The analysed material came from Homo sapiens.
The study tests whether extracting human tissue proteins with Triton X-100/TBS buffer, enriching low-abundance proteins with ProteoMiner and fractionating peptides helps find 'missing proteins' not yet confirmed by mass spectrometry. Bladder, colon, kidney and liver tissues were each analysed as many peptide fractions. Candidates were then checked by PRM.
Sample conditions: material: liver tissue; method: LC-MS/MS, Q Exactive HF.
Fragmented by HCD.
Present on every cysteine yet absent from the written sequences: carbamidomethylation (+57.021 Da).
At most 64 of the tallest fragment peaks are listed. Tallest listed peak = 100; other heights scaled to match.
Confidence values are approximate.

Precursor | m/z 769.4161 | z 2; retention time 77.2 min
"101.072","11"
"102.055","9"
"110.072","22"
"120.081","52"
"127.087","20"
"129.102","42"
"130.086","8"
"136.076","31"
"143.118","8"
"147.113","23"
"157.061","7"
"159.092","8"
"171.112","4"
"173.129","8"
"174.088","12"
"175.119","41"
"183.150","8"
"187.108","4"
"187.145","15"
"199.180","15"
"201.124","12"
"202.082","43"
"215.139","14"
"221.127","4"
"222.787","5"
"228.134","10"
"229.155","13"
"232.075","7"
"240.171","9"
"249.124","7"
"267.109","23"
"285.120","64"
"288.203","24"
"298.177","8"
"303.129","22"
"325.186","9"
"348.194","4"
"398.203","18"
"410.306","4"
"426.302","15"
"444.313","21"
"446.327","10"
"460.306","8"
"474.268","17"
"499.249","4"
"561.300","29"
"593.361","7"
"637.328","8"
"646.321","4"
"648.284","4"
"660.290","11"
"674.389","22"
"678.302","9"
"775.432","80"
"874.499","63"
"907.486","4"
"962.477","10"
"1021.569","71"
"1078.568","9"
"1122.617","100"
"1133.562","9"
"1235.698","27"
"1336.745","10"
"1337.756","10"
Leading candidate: NSTLTFVTLSGELR
Estimated confidence: secure
Mods: none | Molecular formula: C67H112N18O23 | Monoisotopic mass: 1536.8148 Da | Bond coverage: 11 of 13 | Protein: Phenazine biosynthesis-like domain-containing protein (PBLD, P30039) | Position in protein: 98-111 | Protein's organism: Homo sapiens | Neutral mass: 1536.818 Da | Stretches of unproven order: N1-S2, G11-E12
Assignments:
- y1, 175.119
- y2, 288.203
- y4, 474.268
- y5, 561.300
- y6, 674.389
- y7, 775.432
- y8, 874.499
- y9, 1021.569
- y10, 1122.617
- y11, 1235.698
- y12, 1336.745
- b2, 202.082
- b3, 303.129
- b3-18, 285.120
- b4-18, 398.203
- b5-18, 499.249
- b6-18, 646.321
- a2, 174.088
- int VT-28, 173.129
- int TL-28, 187.145
- int VT, 201.124
- int TL, 215.139
- int TF-28, 221.127
- int TF, 249.124
- int TFV, 348.194
- E immonium, 102.055
- F immonium, 120.081
- y12 isotope, 1337.756